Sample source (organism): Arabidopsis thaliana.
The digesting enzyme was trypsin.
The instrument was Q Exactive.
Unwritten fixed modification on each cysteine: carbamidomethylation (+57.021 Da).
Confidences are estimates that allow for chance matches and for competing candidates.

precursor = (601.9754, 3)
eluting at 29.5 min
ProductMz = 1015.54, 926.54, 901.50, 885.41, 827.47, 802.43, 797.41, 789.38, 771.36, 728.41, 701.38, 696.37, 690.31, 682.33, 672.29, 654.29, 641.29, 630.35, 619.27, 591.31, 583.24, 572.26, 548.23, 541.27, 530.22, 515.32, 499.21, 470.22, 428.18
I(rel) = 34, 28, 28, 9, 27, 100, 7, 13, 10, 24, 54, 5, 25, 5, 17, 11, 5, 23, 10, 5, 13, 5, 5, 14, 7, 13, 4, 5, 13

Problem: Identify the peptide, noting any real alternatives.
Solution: SSQSASAAVNVTADASIPK (0.99)

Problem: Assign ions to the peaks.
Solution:
515.32,y5
530.22,b6-H2O
548.23,b6
619.27,b7
630.35,y6
672.29,b8-H2O
690.31,b8
701.38,y7
771.36,b9-H2O
789.38,b9
802.43,y8
885.41,b10-H2O
901.50,y9
1015.54,y10

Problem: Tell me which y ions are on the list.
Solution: y5, y6, y7, y8, y9 and y10.

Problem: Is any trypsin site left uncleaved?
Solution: None.